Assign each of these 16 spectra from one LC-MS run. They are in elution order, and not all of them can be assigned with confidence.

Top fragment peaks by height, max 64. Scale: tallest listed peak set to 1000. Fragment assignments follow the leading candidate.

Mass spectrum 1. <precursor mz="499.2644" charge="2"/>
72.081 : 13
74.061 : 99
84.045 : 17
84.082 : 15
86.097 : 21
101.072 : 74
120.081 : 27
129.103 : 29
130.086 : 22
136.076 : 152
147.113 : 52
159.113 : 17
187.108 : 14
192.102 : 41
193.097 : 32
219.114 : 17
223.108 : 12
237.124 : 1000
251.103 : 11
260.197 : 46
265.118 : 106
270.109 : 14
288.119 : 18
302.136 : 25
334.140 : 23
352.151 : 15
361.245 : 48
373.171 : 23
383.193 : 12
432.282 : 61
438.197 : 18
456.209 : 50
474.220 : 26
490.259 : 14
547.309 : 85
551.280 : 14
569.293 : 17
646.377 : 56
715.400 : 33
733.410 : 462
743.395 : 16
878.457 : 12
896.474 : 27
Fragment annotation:
ion	m/z
y1	147.113
y2	260.197
y3	361.245
y4	432.282
y5	547.309
y6	646.377
y7	733.410
y8	896.474
b2	265.118
b3	352.151
y1-H2O	129.103
y1-NH3	130.086
y7-H2O	715.400
y8-H2O	878.457
b3-H2O	334.140
a1	74.061
a2	237.124
precursor-H2O²⁺	490.259
SV-CO internal	159.113
SV internal	187.108
YS-CO internal	223.108
YS internal	251.103
DAT-H2O internal	270.109
DAT internal	288.119
SVD internal	302.136
SVDA internal	373.171
immonium V	72.081
immonium K-NH3	84.082
immonium L/I	86.097
immonium Y	136.076
Assignment: TYSVDATLK
Confidence: confident
Observed mass: 996.514 Da

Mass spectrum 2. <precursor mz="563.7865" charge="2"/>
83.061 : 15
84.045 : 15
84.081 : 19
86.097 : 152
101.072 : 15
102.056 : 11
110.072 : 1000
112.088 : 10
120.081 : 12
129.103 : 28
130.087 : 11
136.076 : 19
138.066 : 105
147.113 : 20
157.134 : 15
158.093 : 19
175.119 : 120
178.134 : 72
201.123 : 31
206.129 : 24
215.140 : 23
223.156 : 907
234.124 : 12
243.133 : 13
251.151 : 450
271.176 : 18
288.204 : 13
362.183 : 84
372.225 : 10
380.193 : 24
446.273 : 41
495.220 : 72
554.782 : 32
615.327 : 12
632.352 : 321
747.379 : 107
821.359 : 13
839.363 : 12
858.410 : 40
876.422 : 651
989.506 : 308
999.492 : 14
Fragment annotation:
ion	m/z
y1	175.119
y2	288.204
y4	446.273
y5	632.352
y6	747.379
y7	876.422
y8	989.506
b2	251.151
b3	380.193
b4	495.220
b7	839.363
y1-NH3	158.093
y2-NH3	271.176
y3-NH3	372.225
y5-NH3	615.327
y7-H2O	858.410
b3-H2O	362.183
b7-H2O	821.359
a2	223.156
precursor-H2O²⁺	554.782
TL internal	215.140
IE internal	243.133
immonium E-H2O	84.045
immonium L/I	86.097
immonium E	102.056
immonium H	110.072
immonium R-NH3	112.088
Assignment: HIEDWGTLR
Confidence: confident
Observed mass: 1125.558 Da

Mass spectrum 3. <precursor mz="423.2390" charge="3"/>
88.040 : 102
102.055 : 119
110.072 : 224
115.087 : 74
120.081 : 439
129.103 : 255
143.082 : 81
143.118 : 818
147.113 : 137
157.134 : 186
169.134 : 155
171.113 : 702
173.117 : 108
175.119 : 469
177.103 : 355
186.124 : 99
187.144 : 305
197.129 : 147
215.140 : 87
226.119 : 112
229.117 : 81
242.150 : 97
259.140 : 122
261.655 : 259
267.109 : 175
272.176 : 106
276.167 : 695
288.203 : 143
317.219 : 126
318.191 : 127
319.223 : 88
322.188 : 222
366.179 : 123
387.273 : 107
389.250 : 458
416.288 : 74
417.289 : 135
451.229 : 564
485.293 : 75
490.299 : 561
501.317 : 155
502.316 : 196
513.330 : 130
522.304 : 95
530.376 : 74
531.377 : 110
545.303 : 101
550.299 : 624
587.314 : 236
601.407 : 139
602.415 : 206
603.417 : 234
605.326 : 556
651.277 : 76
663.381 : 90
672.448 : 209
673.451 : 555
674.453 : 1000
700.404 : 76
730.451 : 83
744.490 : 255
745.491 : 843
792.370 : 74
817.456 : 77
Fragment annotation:
ion	m/z
y1	175.119
y2	276.167
y3	389.250
y4	490.299
y5	605.326
b3	322.188
b4	451.229
b4²⁺	226.119
b5	550.299
b6	663.381
y2-NH3	259.140
y3-H2O²⁺	186.124
y5-H2O	587.314
y6-H2O	700.404
a2	157.134
a5	522.304
HEV internal	366.179
immonium D	88.040
immonium E	102.055
immonium H	110.072
Assignment: AIHEVLDTITR
Confidence: confident
Observed mass: 1266.695 Da

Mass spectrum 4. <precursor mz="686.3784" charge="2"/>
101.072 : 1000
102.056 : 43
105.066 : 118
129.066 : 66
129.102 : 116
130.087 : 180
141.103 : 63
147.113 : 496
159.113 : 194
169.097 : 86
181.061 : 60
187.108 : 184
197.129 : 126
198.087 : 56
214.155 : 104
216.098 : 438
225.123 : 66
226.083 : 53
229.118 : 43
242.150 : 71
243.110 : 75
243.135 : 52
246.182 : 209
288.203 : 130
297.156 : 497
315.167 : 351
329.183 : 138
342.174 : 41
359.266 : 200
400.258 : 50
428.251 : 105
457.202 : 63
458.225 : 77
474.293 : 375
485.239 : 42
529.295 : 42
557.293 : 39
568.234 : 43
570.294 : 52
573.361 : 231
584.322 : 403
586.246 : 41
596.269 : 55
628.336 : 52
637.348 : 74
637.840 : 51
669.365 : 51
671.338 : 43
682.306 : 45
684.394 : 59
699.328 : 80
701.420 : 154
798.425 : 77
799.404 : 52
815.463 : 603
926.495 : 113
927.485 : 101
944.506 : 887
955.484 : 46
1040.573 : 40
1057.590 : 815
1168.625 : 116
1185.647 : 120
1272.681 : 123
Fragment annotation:
ion	m/z
y1	147.113
y2	246.182
y3	359.266
y4	474.293
y5	573.361
y6	701.420
y7	815.463
y8	944.506
y9	1057.590
y9²⁺	529.295
y10	1185.647
y11	1272.681
b2	187.108
b3	315.167
b4	428.251
b5	557.293
b6	671.338
y1-H2O	129.102
y1-NH3	130.087
y6-NH3	684.394
y8-H2O	926.495
y8-NH3	927.485
y9-NH3	1040.573
y10-NH3	1168.625
y10-H2O²⁺	584.322
y11-NH3²⁺	628.336
b2-H2O	169.097
b3-H2O	297.156
a2	159.113
a4	400.258
SQ-H2O internal	198.087
QL-CO internal	214.155
SQ internal	216.098
LE-H2O internal	225.123
DL internal	229.118
QL internal	242.150
NQ internal	243.110
LE internal	243.135
SQL internal	329.183
NQV internal	342.174
NQVD internal	457.202
SQLE internal	458.225
QLEN internal	485.239
immonium Q	101.072
immonium E	102.056
Assignment: VSQLENQVDLVK
Confidence: confident
Observed mass: 1370.742 Da

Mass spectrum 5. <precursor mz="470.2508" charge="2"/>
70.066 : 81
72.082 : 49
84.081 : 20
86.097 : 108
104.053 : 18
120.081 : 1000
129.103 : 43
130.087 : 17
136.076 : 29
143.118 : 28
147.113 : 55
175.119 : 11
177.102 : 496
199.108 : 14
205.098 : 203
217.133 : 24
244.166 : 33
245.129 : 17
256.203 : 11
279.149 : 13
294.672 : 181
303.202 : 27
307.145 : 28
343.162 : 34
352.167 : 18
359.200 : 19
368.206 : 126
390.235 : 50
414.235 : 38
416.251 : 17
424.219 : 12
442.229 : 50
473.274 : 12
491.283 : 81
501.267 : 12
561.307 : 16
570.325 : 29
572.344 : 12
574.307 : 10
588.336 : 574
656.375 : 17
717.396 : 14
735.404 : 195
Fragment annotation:
ion	m/z
y1	147.113
y3	303.202
y4	390.235
y5	491.283
y6	588.336
y6²⁺	294.672
y7	735.404
y7²⁺	368.206
b2	205.098
b3	352.167
y1-H2O	129.103
y1-NH3	130.087
y5-H2O	473.274
y6-H2O	570.325
y7-H2O	717.396
y7-H2O²⁺	359.200
a2	177.102
PT internal	199.108
FP-CO internal	217.133
FP internal	245.129
PTSG internal	343.162
PTSGV internal	442.229
immonium P	70.066
immonium V	72.082
immonium K-NH3	84.081
immonium F	120.081
Assignment: GFFPTSGVK
Confidence: confident
Observed mass: 938.487 Da

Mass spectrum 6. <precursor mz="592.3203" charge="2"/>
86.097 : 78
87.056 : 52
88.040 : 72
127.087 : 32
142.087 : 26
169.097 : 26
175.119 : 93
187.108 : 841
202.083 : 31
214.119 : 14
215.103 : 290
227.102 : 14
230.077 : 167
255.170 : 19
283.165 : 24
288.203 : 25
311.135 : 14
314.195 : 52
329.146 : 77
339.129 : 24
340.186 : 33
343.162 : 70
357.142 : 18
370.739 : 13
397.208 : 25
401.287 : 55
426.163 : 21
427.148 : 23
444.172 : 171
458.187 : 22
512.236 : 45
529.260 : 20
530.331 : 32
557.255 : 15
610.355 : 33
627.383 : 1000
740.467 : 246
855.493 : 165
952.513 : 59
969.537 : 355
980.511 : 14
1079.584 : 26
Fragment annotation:
ion	m/z
y1	175.119
y2	288.203
y3	401.287
y4	530.331
y5	627.383
y5²⁺	314.195
y6	740.467
y6²⁺	370.739
y7	855.493
y8	969.537
b2	215.103
b3	329.146
b4	444.172
b5	557.255
y5-NH3	610.355
y8-NH3	952.513
b3-H2O	311.135
b4-H2O	426.163
b4-NH3	427.148
a1	88.040
a2	187.108
a5	529.260
ND-CO internal	202.083
VN internal	214.119
PE internal	227.102
ND internal	230.077
LPE internal	340.186
NDL internal	343.162
immonium L/I	86.097
immonium N	87.056
Assignment: DVNDLPELLR
Confidence: confident
Observed mass: 1182.626 Da

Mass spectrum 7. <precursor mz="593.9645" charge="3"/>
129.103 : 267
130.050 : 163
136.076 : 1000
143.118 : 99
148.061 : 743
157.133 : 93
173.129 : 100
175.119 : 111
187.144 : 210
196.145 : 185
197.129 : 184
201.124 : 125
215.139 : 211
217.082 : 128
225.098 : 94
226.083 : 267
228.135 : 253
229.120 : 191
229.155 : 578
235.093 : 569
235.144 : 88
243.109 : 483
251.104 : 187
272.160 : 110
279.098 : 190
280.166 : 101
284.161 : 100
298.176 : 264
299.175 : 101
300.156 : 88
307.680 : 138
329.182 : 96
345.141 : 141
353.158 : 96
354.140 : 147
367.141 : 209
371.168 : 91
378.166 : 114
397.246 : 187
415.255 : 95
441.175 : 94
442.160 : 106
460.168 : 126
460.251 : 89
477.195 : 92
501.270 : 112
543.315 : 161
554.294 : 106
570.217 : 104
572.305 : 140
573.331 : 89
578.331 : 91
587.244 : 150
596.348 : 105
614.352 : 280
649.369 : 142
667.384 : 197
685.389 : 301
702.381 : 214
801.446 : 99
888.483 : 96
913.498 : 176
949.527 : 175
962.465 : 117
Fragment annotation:
ion	m/z
y1	148.061
y2	235.093
y4	477.195
b2	215.139
b4	415.255
b5	543.315
b6	614.352
b7	685.389
b9	913.498
y1-H2O	130.050
y2-H2O	217.082
y3-H2O	345.141
y4-NH3	460.168
y5-H2O	587.244
b2-H2O	197.129
b3-H2O	298.176
b4-H2O	397.246
b7-H2O	667.384
a2	187.144
TV-CO internal	173.129
TV internal	201.124
VQ internal	228.135
ID internal	229.120
QN internal	243.109
DY-CO internal	251.104
DY internal	279.098
VQA internal	299.175
AID internal	300.156
TVQ internal	329.182
QNQ internal	371.168
DYV internal	378.166
immonium Y	136.076
Assignment: ITTVQAAIDYVQNQSE
Confidence: confident
Observed mass: 1778.872 Da

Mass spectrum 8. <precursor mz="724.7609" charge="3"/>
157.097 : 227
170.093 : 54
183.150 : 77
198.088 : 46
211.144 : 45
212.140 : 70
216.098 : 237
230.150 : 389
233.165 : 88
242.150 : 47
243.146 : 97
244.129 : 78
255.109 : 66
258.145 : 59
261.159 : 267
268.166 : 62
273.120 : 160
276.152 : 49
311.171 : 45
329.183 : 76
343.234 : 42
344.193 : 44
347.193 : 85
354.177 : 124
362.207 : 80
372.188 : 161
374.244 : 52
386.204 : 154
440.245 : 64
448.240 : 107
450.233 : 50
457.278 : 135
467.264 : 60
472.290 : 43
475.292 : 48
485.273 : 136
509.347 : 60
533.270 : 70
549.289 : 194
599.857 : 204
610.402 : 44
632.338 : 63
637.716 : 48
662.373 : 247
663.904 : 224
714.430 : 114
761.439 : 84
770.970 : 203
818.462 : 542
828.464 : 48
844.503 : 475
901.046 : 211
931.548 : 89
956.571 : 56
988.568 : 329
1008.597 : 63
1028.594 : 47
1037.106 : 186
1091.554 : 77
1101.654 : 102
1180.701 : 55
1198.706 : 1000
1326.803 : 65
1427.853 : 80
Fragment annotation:
ion	m/z
y2	276.152
y3	347.193
y4	448.240
y5	549.289
y6	662.373
y7	761.439
y8	818.462
y9	931.548
y10	988.568
y11	1101.654
y12	1198.706
y12²⁺	599.857
y13	1326.803
y13²⁺	663.904
y14	1427.853
y14²⁺	714.430
y15²⁺	770.970
y16²⁺	844.503
y17²⁺	901.046
y19²⁺	1008.597
y20²⁺	1037.106
b2	157.097
b3	244.129
b4	372.188
b5	485.273
b6	632.338
y2-H2O	258.145
y3-H2O	329.183
y12-H2O	1180.701
y20-NH3²⁺	1028.594
b4-H2O	354.177
b5-H2O	467.264
b8-H2O	828.464
a4	344.193
a5	457.278
PL-CO internal	183.150
SQ-H2O internal	198.088
PL internal	211.144
TK-H2O internal	212.140
SQ internal	216.098
TK internal	230.150
LF-CO internal	233.165
QL internal	242.150
GSQ-H2O internal	255.109
LF internal	261.159
PLG internal	268.166
GSQ internal	273.120
LTK internal	343.234
FLT internal	362.207
LFL internal	374.244
GSQL internal	386.204
LFLT internal	475.292
Assignment: VGSQLFLTKPLGIGVLTTAEK
Confidence: confident
Observed mass: 2171.261 Da

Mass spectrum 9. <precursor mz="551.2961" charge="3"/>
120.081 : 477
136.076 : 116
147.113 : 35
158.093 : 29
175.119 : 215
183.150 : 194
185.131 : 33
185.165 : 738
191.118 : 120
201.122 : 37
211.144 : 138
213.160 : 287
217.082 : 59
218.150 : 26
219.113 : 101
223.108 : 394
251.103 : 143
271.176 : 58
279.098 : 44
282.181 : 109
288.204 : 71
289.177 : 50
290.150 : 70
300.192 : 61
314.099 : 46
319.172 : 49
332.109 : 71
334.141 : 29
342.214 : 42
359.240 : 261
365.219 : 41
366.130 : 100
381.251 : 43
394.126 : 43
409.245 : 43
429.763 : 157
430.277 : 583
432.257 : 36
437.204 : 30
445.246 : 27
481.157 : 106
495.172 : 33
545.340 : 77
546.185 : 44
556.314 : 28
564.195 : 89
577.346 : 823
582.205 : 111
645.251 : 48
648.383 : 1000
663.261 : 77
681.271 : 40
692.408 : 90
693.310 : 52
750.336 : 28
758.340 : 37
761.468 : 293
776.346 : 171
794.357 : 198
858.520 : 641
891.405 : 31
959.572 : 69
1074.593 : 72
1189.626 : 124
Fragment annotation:
ion	m/z
y1	175.119
y2	288.204
y3	359.240
y4	430.277
y5	577.346
y5²⁺	289.177
y6	648.383
y7	761.468
y8	858.520
y8²⁺	429.763
y9	959.572
y10	1074.593
y11	1189.626
b2	213.160
b3	300.192
b6	693.310
b7	794.357
b8	891.405
y1-NH3	158.093
y2-NH3	271.176
y3-NH3	342.214
b3-H2O	282.181
b4-H2O	445.246
b7-H2O	776.346
a2	185.165
PL-CO internal	183.150
LA internal	185.131
AF-CO internal	191.118
IS internal	201.122
PL internal	211.144
DT internal	217.082
AF internal	219.113
SY-CO internal	223.108
SY internal	251.103
YD internal	279.098
AFA internal	290.150
DDT-H2O internal	314.099
DDT internal	332.109
SYD internal	366.130
YDD internal	394.126
SYDD internal	481.157
YDDT internal	495.172
immonium F	120.081
immonium Y	136.076
Assignment: VISYDDTPLAFAALR
Confidence: confident
Observed mass: 1650.866 Da

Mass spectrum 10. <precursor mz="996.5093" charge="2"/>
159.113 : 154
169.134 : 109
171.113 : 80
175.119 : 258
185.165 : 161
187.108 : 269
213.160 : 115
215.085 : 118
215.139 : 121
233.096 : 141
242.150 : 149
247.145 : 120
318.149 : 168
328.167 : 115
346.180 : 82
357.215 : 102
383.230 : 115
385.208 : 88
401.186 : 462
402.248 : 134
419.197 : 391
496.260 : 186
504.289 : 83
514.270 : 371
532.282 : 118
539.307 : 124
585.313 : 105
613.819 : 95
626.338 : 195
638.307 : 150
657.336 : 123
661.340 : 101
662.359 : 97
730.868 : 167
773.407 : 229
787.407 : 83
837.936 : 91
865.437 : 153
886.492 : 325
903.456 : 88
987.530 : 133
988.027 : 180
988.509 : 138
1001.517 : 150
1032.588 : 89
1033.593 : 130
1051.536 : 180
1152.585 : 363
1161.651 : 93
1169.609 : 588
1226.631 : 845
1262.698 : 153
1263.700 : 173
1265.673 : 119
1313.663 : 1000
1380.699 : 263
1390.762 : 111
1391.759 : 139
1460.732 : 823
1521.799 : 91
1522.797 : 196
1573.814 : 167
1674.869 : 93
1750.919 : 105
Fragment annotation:
ion	m/z
y1	175.119
y3	402.248
y4	539.307
y5	626.338
y6	773.407
y7	886.492
y8	1001.517
y10	1169.609
y10²⁺	585.313
y11	1226.631
y11²⁺	613.819
y12	1313.663
y12²⁺	657.336
y13	1460.732
y13²⁺	730.868
y14	1573.814
y14²⁺	787.407
y15	1674.869
y15²⁺	837.936
y16²⁺	903.456
b2	187.108
b3	318.149
b4	419.197
b5	532.282
y10-NH3	1152.585
b4-H2O	401.186
b5-H2O	514.270
b6-H2O	661.340
a2	159.113
a5	504.289
MT-H2O internal	215.085
TL internal	215.139
MT internal	233.096
MTL-H2O internal	328.167
MTL internal	346.180
Assignment: SVMTLFSGPADIFSHQVR
Confidence: confident
Observed mass: 1991.004 Da

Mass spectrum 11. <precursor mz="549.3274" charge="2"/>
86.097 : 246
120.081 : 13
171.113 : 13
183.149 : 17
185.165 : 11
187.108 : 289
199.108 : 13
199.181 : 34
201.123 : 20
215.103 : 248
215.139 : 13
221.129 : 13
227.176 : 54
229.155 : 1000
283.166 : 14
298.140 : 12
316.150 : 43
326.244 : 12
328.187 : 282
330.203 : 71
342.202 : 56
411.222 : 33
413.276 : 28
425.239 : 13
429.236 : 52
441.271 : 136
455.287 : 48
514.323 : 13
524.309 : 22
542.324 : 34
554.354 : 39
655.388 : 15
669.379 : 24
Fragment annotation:
ion	m/z
b3	328.187
b4	441.271
b5	554.354
a2	201.123
a4	413.276
VIL internal	326.244
EVI internal	342.202
EVIL internal	455.287
immonium L/I	86.097
Assignment: VEVILM[Oxidation]IHK
Confidence: possible
Close rivals: LLDLTPPTAR with an M+1 precursor, unlikely
More than one sequence is compatible with the scan.
Observed mass: 1096.640 Da

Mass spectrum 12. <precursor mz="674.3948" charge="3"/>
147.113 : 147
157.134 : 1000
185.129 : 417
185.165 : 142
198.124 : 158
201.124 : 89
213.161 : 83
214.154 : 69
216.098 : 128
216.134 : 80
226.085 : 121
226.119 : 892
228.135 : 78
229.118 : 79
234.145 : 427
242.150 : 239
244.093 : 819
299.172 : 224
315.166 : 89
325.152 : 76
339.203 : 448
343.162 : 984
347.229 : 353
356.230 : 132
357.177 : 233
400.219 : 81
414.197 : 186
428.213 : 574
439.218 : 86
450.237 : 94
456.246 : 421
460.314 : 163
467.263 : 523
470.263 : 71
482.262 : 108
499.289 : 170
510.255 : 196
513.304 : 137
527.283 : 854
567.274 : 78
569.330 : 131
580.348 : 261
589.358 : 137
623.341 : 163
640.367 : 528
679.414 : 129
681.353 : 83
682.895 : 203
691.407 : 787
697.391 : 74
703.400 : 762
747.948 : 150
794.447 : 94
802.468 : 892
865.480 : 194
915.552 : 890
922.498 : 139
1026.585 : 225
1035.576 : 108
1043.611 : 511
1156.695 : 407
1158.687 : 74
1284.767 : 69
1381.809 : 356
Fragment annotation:
ion	m/z
y1	147.113
y2	234.145
y3	347.229
y4	460.314
y5	589.358
y6	703.400
y7	802.468
y8	915.552
y9	1043.611
y10	1156.695
y12	1381.809
y12²⁺	691.407
y13²⁺	747.948
b2	185.129
b3	299.172
b4	428.213
b5	527.283
b6	640.367
b8	865.480
y2-H2O	216.134
y9-NH3	1026.585
y9-H2O²⁺	513.304
y12-NH3²⁺	682.895
b5-NH3	510.255
b6-NH3	623.341
a2	157.134
a4	400.219
a5	499.289
VI-CO internal	185.165
PQ-CO internal	198.124
LS internal	201.124
VI internal	213.161
QL-CO internal	214.154
NE-CO internal	216.098
NE-H2O internal	226.085
PQ internal	226.119
IN internal	228.135
EV internal	229.118
QL internal	242.150
NE internal	244.093
NEV-H2O internal	325.152
IPQ internal	339.203
NEV internal	343.162
INE internal	357.177
INEV internal	456.246
PQLQ internal	467.263
NEIL internal	470.263
PQLQL internal	580.348
PQLQLV internal	679.414
Assignment: AINEVIPQLQLVNEILSK
Confidence: confident
Observed mass: 2020.163 Da

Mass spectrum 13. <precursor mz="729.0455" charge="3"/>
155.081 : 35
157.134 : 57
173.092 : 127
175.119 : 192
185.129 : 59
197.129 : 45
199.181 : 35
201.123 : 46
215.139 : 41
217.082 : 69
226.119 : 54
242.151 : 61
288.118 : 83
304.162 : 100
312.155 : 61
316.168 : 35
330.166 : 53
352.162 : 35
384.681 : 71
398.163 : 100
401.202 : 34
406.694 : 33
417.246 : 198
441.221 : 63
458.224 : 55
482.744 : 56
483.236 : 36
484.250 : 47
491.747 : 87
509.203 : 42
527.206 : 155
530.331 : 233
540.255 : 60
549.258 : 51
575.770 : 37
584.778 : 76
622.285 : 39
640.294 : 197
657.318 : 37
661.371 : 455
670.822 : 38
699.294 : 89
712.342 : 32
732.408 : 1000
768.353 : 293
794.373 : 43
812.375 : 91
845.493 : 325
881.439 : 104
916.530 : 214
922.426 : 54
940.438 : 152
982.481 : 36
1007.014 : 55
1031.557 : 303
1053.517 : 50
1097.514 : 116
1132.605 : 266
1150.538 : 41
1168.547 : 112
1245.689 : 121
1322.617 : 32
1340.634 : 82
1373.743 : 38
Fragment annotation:
ion	m/z
y1	175.119
y2	304.162
y3	417.246
y4	530.331
y5	661.371
y6	732.408
y7	845.493
y8	916.530
y9	1031.557
y10	1132.605
y11	1245.689
y12	1373.743
y19²⁺	1007.014
b2	173.092
b8	699.294
b9	812.375
b10	940.438
b11	1053.517
b14	1340.634
b2-H2O	155.081
b9-H2O	794.373
b10-H2O	922.426
b14-H2O	1322.617
a3	242.151
AI-CO internal	157.134
AI internal	185.129
LT-H2O internal	197.129
LT internal	215.139
TD internal	217.082
APG internal	226.119
TDA internal	288.118
LTD-H2O internal	312.155
IAM internal	316.168
LTD internal	330.166
PGAGD internal	398.163
LTDA internal	401.202
QLTD internal	458.224
PGAGDE internal	527.206
Assignment: TAPGAGDEIQLTDAIAMLIER
Confidence: confident
Observed mass: 2184.115 Da

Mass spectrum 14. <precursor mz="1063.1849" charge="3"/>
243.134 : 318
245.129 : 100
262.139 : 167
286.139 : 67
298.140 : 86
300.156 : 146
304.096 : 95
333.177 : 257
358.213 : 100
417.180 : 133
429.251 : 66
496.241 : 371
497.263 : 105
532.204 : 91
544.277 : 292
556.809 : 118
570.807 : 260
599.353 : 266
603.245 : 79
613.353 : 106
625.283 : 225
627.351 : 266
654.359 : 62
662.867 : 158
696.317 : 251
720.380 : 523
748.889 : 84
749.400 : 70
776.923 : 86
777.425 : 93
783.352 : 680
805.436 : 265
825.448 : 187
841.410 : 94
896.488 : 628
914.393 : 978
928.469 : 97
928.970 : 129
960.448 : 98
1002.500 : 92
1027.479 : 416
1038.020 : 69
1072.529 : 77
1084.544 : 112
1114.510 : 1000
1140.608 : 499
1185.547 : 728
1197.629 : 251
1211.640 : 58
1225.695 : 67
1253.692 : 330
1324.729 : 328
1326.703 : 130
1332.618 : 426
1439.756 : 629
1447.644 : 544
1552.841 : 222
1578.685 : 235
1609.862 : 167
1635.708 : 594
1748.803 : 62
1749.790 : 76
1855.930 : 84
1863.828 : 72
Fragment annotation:
ion	m/z
y2	262.139
y3	333.177
y4	496.241
y5	625.283
y6	696.317
y7	783.352
y8	914.393
y9	1027.479
y10	1114.510
y11	1185.547
y12	1332.618
y13	1447.644
y14	1578.685
y15	1635.708
y16	1748.803
y17	1863.828
b2	243.134
b5	599.353
b7	825.448
b8	896.488
b10	1140.608
b10²⁺	570.807
b11	1253.692
b11²⁺	627.351
b12	1324.729
b12²⁺	662.867
b13	1439.756
b13²⁺	720.380
b14	1552.841
b14²⁺	776.923
b15	1609.862
b15²⁺	805.436
b17	1855.930
b17²⁺	928.469
b12-NH3²⁺	654.359
b20-NH3²⁺	1072.529
a11	1225.695
PF internal	245.129
DLG internal	286.139
PEA internal	298.140
LAD internal	300.156
GMD internal	304.096
PFL internal	358.213
DLGM internal	417.180
APFL internal	429.251
PFLAD internal	544.277
b14²⁺ 13C	777.425
b17²⁺ 13C	928.970
y16 13C	1749.790
Assignment: IELSRPEAPFLADLGMDFASIMSAEYADK
Confidence: confident
Observed mass: 3186.533 Da

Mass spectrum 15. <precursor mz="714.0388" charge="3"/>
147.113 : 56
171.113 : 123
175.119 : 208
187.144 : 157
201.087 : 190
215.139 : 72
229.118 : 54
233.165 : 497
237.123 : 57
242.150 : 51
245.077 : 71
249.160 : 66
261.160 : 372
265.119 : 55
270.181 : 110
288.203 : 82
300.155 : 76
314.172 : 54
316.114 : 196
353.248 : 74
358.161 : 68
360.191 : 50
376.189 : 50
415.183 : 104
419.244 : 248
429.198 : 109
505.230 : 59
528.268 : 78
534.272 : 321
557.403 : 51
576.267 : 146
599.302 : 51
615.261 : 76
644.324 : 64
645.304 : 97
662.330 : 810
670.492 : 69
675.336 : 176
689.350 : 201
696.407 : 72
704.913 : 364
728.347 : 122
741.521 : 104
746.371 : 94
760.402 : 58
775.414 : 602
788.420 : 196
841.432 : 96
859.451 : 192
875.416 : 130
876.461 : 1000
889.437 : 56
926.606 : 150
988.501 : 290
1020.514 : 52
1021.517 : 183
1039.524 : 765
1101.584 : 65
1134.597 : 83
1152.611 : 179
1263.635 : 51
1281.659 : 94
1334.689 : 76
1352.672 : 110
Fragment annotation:
ion	m/z
y1	175.119
y2	288.203
y3	419.244
y4	534.272
y5	662.330
y6	775.414
y7	876.461
y8	1039.524
y9	1152.611
y10	1281.659
b2	261.160
b6	689.350
b7	788.420
b8	859.451
b9	988.501
b10	1101.584
y5-H2O	644.324
y5-NH3	645.304
y8-H2O	1021.517
y9-H2O	1134.597
y10-H2O	1263.635
y11-H2O	1334.689
y15-NH3²⁺	875.416
a2	233.165
AV internal	171.113
TI-CO internal	187.144
EA internal	201.087
TI internal	215.139
ID internal	229.118
YT-CO internal	237.123
IQ internal	242.150
DE internal	245.077
YT internal	265.119
EAV internal	300.155
AEL internal	314.172
DEA internal	316.114
IDE internal	358.161
FID internal	376.189
DEAV internal	415.183
IDEA internal	429.198
FIDE internal	505.230
Assignment: IFIDEAVAELYTIQDMLR
Confidence: confident
Observed mass: 2139.095 Da

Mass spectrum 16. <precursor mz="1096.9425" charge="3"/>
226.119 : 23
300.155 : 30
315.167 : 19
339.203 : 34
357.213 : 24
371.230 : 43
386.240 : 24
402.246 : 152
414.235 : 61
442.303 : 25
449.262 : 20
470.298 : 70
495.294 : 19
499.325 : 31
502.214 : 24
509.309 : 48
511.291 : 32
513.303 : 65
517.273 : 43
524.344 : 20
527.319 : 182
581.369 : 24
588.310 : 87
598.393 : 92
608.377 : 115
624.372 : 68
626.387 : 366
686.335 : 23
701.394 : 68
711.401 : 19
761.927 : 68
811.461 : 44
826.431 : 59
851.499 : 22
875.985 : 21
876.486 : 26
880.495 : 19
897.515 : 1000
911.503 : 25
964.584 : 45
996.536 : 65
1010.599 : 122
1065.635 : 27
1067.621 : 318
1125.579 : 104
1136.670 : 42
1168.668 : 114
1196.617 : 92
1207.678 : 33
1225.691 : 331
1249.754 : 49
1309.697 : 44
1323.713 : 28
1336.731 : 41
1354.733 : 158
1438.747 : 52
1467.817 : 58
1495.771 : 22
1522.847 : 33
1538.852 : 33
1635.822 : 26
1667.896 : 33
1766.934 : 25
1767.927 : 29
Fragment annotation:
ion	m/z
y4	402.246
y5	517.273
y6	588.310
y7	701.394
y9	897.515
y9²⁺	449.262
y10	1010.599
y11	1067.621
y12	1168.668
y13	1225.691
y14	1354.733
y15	1467.817
y16	1538.852
y17	1667.896
b4	371.230
b5	470.298
b6	527.319
b7	626.387
b9	851.499
b10	964.584
b11	1065.635
b12	1136.670
b13	1249.754
b16	1522.847
y9-NH3	880.495
y13-H2O	1207.678
y27-NH3²⁺	1323.713
b6-H2O	509.309
b7-H2O	608.377
a5	442.303
a6	499.325
a7	598.393
PQ internal	226.119
AVE internal	300.155
TGVG internal	315.167
PQI internal	339.203
VTGV internal	357.213
QITA internal	414.235
PQITA internal	511.291
PQITAI internal	624.372
Assignment: IVTGVGVPQITAISDAVEALEGTGIPVIADGGIR
Confidence: confident
Observed mass: 3287.806 Da

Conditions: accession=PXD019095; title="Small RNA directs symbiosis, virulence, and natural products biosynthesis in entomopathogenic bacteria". Sample organism: Photorhabdus laumondii. Cell pellets lysed in deoxycholate buffer, reduced with TCEP, alkylated with chloroacetamide, trypsin digested, desalted on C18 spin columns; nanoLC C18 30 min gradient on Q Exactive Plus, label-free quantification. The digestion used trypsin.